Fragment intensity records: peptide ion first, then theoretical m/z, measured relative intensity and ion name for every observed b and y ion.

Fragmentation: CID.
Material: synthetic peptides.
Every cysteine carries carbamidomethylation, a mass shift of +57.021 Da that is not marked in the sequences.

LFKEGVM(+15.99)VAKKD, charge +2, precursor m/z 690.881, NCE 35
* 261.160[2] <b2>
* 262.140[12] <y2>
* 354.191[2] <y6(2+)>
* 389.255[3] <b3>
* 390.235[9] <y3>
* 403.726[1] <y7(2+)>
* 411.215[2] <b7(2+)>
* 432.236[1] <y8(2+)>
* 461.272[10] <y4>
* 496.268[1] <b9(2+)>
* 518.297[15] <b4>
* 560.805[39] <y10(2+)>
* 575.319[6] <b5>
* 624.363[100] <b11(2+)>
* 634.339[20] <y11(2+)>
* 674.387[20] <b6>
* 707.376[7] <y6>
* 806.444[3] <y7>
* 821.423[5] <b7>
* 863.466[23] <y8>
* 920.491[5] <b8>
* 991.528[14] <b9>
* 992.508[33] <y9>
* 1119.623[28] <b10>
* 1120.603[19] <y10>
* 1267.672[1] <y11>

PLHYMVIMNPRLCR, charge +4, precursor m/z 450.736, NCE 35
* 168.078[1] <y2(2+)>
* 174.605[1] <b3(2+)>
* 175.119[2] <y1>
* 202.116[1] <y4(3+)>
* 211.144[1] <b2>
* 234.467[1] <y5(3+)>
* 256.137[3] <b4(2+)>
* 272.482[1] <y6(3+)>
* 316.162[1] <y7(3+)>
* 321.657[12] <b5(2+)>
* 335.150[1] <y2>
* 348.203[10] <b3>
* 351.197[5] <y5(2+)>
* 353.857[6] <y8(3+)>
* 371.191[9] <b6(2+)>
* 386.879[3] <y9(3+)>
* 408.219[8] <y6(2+)>
* 427.733[4] <b7(2+)>
* 430.559[3] <y10(3+)>
* 451.570[1] <b11(3+)>
* 473.739[57] <y7(2+)>
* 484.914[4] <y11(3+)>
* 489.265[1] <b12(3+)>
* 493.254[1] <b8(2+)>
* 511.266[16] <b4>
* 530.281[94] <y8(2+)>
* 530.600[94] <y12(3+)>
* 542.609[1] <b13(3+)>
* 550.275[1] <b9(2+)>
* 568.295[9] <y13(3+)>
* 579.815[100] <y9(2+)>
* 604.335[1] <y4>
* 642.307[16] <b5>
* 645.336[13] <y10(2+)>
* 676.852[1] <b11(2+)>
* 701.388[1] <y5>
* 726.867[4] <y11(2+)>
* 733.394[1] <b12(2+)>
* 741.375[11] <b6>
* 795.397[1] <y12(2+)>
* 813.409[1] <b13(2+)>
* 815.430[1] <y6>
* 851.939[1] <y13(2+)>
* 854.459[2] <b7>
* 985.500[1] <b8>
* 1059.555[1] <y8>

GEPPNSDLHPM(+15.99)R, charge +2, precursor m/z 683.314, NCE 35
* 284.124[1] <b3>
* 322.154[1] <y2>
* 381.177[1] <b4>
* 392.692[1] <y6(2+)>
* 419.207[6] <y3>
* 474.215[1] <b9(2+)>
* 493.230[1] <y8(2+)>
* 495.220[1] <b5>
* 522.741[1] <b10(2+)>
* 541.756[1] <y9(2+)>
* 556.266[2] <y4>
* 582.252[1] <b6>
* 590.282[100] <y10(2+)>
* 596.259[1] <b11(2+)>
* 654.804[1] <y11(2+)>
* 669.350[3] <y5>
* 697.279[1] <b7>
* 784.377[1] <y6>
* 810.363[1] <b8>
* 871.409[1] <y7>
* 947.422[8] <b9>
* 985.452[1] <y8>
* 1044.474[1] <b10>
* 1082.505[2] <y9>
* 1179.557[1] <y10>
* 1191.510[1] <b11>

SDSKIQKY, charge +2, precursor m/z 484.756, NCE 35
* 182.081[22] <y1>
* 203.066[9] <b2>
* 266.142[1] <b5(2+)>
* 276.163[1] <y4(2+)>
* 290.098[2] <b3>
* 310.176[12] <y2>
* 330.172[1] <b6(2+)>
* 340.211[2] <y5(2+)>
* 383.727[100] <y6(2+)>
* 394.219[11] <b7(2+)>
* 418.193[3] <b4>
* 438.235[4] <y3>
* 441.240[6] <y7(2+)>
* 531.277[6] <b5>
* 551.319[13] <y4>
* 659.336[14] <b6>
* 679.414[4] <y5>
* 766.446[9] <y6>
* 787.431[20] <b7>
* 881.473[1] <y7>

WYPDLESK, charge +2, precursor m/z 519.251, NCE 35
* 234.145[2] <y2>
* 344.679[2] <y6(2+)>
* 350.150[33] <b2>
* 363.187[1] <y3>
* 426.211[1] <y7(2+)>
* 447.203[1] <b3>
* 476.271[1] <y4>
* 562.230[1] <b4>
* 591.298[1] <y5>
* 675.314[1] <b5>
* 688.351[100] <y6>
* 804.356[2] <b6>
* 851.415[1] <y7>
* 891.388[1] <b7>

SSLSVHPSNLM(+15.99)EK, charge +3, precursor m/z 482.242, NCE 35
* 147.113[4] <y1>
* 175.071[10] <b2>
* 212.099[1] <y3(2+)>
* 276.155[1] <y2>
* 288.155[2] <b3>
* 306.161[1] <b6(2+)>
* 354.687[1] <b7(2+)>
* 369.179[1] <y6(2+)>
* 375.187[2] <b4>
* 398.203[5] <b8(2+)>
* 417.705[26] <y7(2+)>
* 455.225[5] <b9(2+)>
* 486.234[1] <y8(2+)>
* 535.769[10] <y9(2+)>
* 536.275[8] <y4>
* 579.285[83] <y10(2+)>
* 585.285[2] <b11(2+)>
* 611.315[3] <b6>
* 635.827[100] <y11(2+)>
* 649.806[3] <b12(2+)>
* 650.318[2] <y5>
* 679.343[14] <y12(2+)>
* 708.367[1] <b7>
* 737.350[1] <y6>
* 795.400[1] <b8>
* 834.403[4] <y7>
* 909.442[1] <b9>
* 971.461[1] <y8>
* 1070.530[1] <y9>

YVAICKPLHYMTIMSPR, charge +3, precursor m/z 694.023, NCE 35
* 263.139[8] <b2>
* 272.172[1] <y2>
* 302.168[1] <y5(2+)>
* 334.176[6] <b3>
* 359.204[2] <y3>
* 368.197[1] <b6(2+)>
* 447.260[2] <b4>
* 473.265[1] <b8(2+)>
* 490.244[8] <y4>
* 499.744[1] <y8(2+)>
* 541.794[5] <b9(2+)>
* 568.273[3] <y9(2+)>
* 603.328[5] <y5>
* 623.326[6] <b10(2+)>
* 624.815[1] <y10(2+)>
* 673.341[7] <y11(2+)>
* 704.376[11] <y6>
* 735.386[1] <b6>
* 737.389[7] <y12(2+)>
* 739.370[4] <b12(2+)>
* 795.912[4] <b13(2+)>
* 817.404[38] <y13(2+)>
* 832.439[1] <b7>
* 835.416[12] <y7>
* 861.432[3] <b14(2+)>
* 873.946[24] <y14(2+)>
* 904.948[1] <b15(2+)>
* 909.465[100] <y15(2+)>
* 945.523[2] <b8>
* 953.475[1] <b16(2+)>
* 958.999[3] <y16(2+)>
* 998.480[10] <y8>
* 1082.582[2] <b9>
* 1135.539[1] <y9>
* 1245.645[1] <b10>
* 1248.623[1] <y10>
* 1345.676[4] <y11>
* 1376.685[1] <b11>
* 1473.771[1] <y12>
* 1477.733[1] <b12>

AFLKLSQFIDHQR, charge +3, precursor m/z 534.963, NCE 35
* 152.092[1] <y2(2+)>
* 175.119[5] <y1>
* 219.113[16] <b2>
* 220.622[14] <y3(2+)>
* 278.135[5] <y4(2+)>
* 287.192[3] <b5(2+)>
* 303.178[11] <y2>
* 332.197[7] <b3>
* 334.677[8] <y5(2+)>
* 394.737[2] <b7(2+)>
* 408.212[11] <y6(2+)>
* 440.236[36] <y3>
* 460.292[4] <b4>
* 468.271[5] <b8(2+)>
* 472.241[4] <y7(2+)>
* 555.263[66] <y4>
* 572.299[56] <y9(2+)>
* 573.376[10] <b5>
* 582.327[1] <b10(2+)>
* 636.346[65] <y10(2+)>
* 650.856[6] <b11(2+)>
* 660.408[4] <b6>
* 668.347[27] <y5>
* 692.888[100] <y11(2+)>
* 714.885[6] <b12(2+)>
* 766.423[8] <y12(2+)>
* 788.466[20] <b7>
* 815.416[13] <y6>
* 935.535[19] <b8>
* 943.474[1] <y7>
* 1030.506[3] <y8>
* 1048.619[1] <b9>
* 1143.591[2] <y9>
* 1163.646[4] <b10>
* 1271.686[1] <y10>
* 1300.705[1] <b11>

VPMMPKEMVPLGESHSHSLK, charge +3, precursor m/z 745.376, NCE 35
* 260.197[4] <y2>
* 286.164[1] <y5(2+)>
* 328.169[5] <b3>
* 347.229[5] <y3>
* 398.209[4] <y7(2+)>
* 407.204[2] <b7(2+)>
* 459.209[13] <b4>
* 472.724[4] <b8(2+)>
* 484.288[7] <y4>
* 491.241[12] <y9(2+)>
* 522.258[5] <b9(2+)>
* 547.783[7] <y10(2+)>
* 556.262[7] <b5>
* 570.784[8] <b10(2+)>
* 571.320[16] <y5>
* 596.309[78] <y11(2+)>
* 627.326[14] <b11(2+)>
* 645.844[13] <y12(2+)>
* 684.357[23] <b6>
* 708.379[20] <y6>
* 711.364[17] <y13(2+)>
* 720.358[18] <b13(2+)>
* 775.885[5] <y14(2+)>
* 795.411[16] <y7>
* 813.400[6] <b7>
* 832.404[6] <b15(2+)>
* 839.933[9] <y15(2+)>
* 875.920[9] <b16(2+)>
* 888.459[100] <y16(2+)>
* 924.453[16] <y8>
* 944.440[31] <b8>
* 944.449[31] <b17(2+)>
* 953.979[40] <y17(2+)>
* 981.475[37] <y9>
* 1019.500[50] <y18(2+)>
* 1043.509[53] <b9>
* 1044.507[54] <b19(2+)>
* 1068.026[9] <y19(2+)>
* 1094.559[7] <y10>
* 1140.561[2] <b10>
* 1191.612[31] <y11>
* 1253.646[2] <b11>
* 1290.680[1] <y12>
* 1310.667[1] <b12>
* 1421.721[1] <y13>
* 1439.709[2] <b13>
* 1526.742[1] <b14>
* 1775.911[1] <y16>

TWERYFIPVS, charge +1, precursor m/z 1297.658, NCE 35
* 415.255[1] <y4>
* 417.177[2] <b3>
* 562.324[1] <y5>
* 573.278[22] <b4>
* 725.387[1] <y6>
* 736.341[7] <b5>
* 881.488[82] <y7>
* 883.410[39] <b6>
* 996.494[69] <b7>
* 1010.531[8] <y8>
* 1093.547[8] <b8>
* 1192.615[100] <b9>
* 1196.610[8] <y9>

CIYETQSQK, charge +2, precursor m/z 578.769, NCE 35
* 245.635[1] <y4(2+)>
* 274.122[24] <b2>
* 275.171[3] <y2>
* 362.203[9] <y3>
* 437.185[9] <b3>
* 442.211[3] <y7(2+)>
* 490.262[6] <y4>
* 498.753[3] <y8(2+)>
* 566.228[7] <b4>
* 591.310[16] <y5>
* 667.276[2] <b5>
* 720.352[20] <y6>
* 795.334[5] <b6>
* 882.366[2] <b7>
* 883.416[100] <y7>
* 996.500[1] <y8>
* 1010.425[4] <b8>

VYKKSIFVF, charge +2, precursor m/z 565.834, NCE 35
* 166.086[9] <y1>
* 263.139[25] <b2>
* 265.155[24] <y2>
* 360.226[2] <b6(2+)>
* 370.721[1] <y6(2+)>
* 391.234[4] <b3>
* 412.223[5] <y3>
* 433.760[12] <b7(2+)>
* 434.768[19] <y7(2+)>
* 483.295[100] <b8(2+)>
* 516.300[36] <y8(2+)>
* 519.329[5] <b4>
* 606.361[3] <b5>
* 612.339[1] <y5>
* 719.445[25] <b6>
* 740.434[18] <y6>
* 866.513[65] <b7>
* 868.529[51] <y7>
* 965.582[16] <b8>
* 1031.592[4] <y8>

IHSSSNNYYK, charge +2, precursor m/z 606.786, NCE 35
* 251.150[39] <b2>
* 310.176[3] <y2>
* 313.648[1] <b6(2+)>
* 338.182[6] <b3>
* 425.214[1] <b4>
* 438.198[1] <y7(2+)>
* 452.201[1] <b8(2+)>
* 473.239[1] <y3>
* 512.246[1] <b5>
* 533.733[1] <b9(2+)>
* 550.244[58] <y9(2+)>
* 587.282[1] <y4>
* 626.289[1] <b6>
* 701.325[2] <y5>
* 740.332[1] <b7>
* 788.357[4] <y6>
* 875.389[17] <y7>
* 903.396[4] <b8>
* 962.421[100] <y8>
* 1066.459[4] <b9>
* 1099.480[1] <y9>

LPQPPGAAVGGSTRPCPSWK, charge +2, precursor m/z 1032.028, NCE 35
* 333.192[1] <y2>
* 339.203[1] <b3>
* 420.224[1] <y3>
* 436.255[1] <b4>
* 517.277[1] <y4>
* 533.308[1] <b5>
* 588.285[1] <y10(2+)>
* 590.330[1] <b6>
* 616.796[1] <y11(2+)>
* 645.352[1] <b14(2+)>
* 661.367[1] <b7>
* 666.330[1] <y12(2+)>
* 677.308[1] <y5>
* 701.848[1] <y13(2+)>
* 732.404[2] <b8>
* 737.367[1] <y14(2+)>
* 765.878[1] <y15(2+)>
* 774.360[4] <y6>
* 814.404[6] <y16(2+)>
* 822.420[1] <b17(2+)>
* 831.472[3] <b9>
* 862.930[100] <y17(2+)>
* 865.936[1] <b18(2+)>
* 888.494[1] <b10>
* 926.960[6] <y18(2+)>
* 930.461[2] <y7>
* 945.515[2] <b11>
* 958.975[7] <b19(2+)>
* 975.486[12] <y19(2+)>
* 1118.541[1] <y9>
* 1133.595[1] <b13>
* 1175.563[2] <y10>
* 1232.584[9] <y11>
* 1289.696[3] <b14>
* 1331.652[3] <y12>
* 1386.749[1] <b15>
* 1402.690[4] <y13>
* 1473.727[1] <y14>
* 1530.748[1] <y15>
* 1546.779[1] <b16>
* 1627.801[4] <y16>
* 1643.832[1] <b17>
* 1724.854[7] <y17>
* 1730.864[1] <b18>
* 1852.912[1] <y18>
* 1916.944[1] <b19>